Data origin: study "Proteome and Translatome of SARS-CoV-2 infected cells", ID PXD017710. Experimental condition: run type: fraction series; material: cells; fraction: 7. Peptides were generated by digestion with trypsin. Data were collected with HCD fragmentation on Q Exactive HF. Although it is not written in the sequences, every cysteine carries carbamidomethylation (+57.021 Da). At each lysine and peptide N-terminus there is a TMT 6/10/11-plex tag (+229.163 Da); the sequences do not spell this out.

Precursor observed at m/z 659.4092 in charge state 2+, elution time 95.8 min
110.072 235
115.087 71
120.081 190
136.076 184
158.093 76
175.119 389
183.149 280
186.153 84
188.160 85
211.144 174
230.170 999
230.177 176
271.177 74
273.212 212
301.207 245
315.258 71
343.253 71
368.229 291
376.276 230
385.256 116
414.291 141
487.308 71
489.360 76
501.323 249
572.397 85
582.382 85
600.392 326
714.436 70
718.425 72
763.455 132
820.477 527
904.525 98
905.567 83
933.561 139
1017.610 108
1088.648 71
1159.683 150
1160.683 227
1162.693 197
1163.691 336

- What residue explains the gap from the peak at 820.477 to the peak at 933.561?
  Gap of 113.084 observed, consistent with residue mass 113.084 for leucine or isoleucine (L/I).

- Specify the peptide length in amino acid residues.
  The peptide is 10 residues long.

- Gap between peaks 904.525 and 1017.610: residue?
  The gap amounts to 113.085; the matching residue is leucine or isoleucine (L/I) at residue mass 113.084.

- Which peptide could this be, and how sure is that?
  ALSVYGLPIR [secure, 99%]

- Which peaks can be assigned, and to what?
  136.076,immonium Y
158.093,y1-NH3
175.119,y1
183.149,int. LP-CO
211.144,int. LP
230.170,intact tag
271.177,y2-NH3
273.212,a1
301.207,b1
368.229,y3-NH3
385.256,y3
414.291,b2
501.323,b3
572.397,a4
582.382,b4-H2O
600.392,b4
718.425,y6
763.455,b5
820.477,b6
904.525,y8
905.567,a7
933.561,b7
1017.610,y9

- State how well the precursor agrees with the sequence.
  The calculated m/z comes out at 659.4082, for an error of +1.5 ppm.

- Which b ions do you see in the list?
  b1, b2, b3, b4, b5, b6 and b7.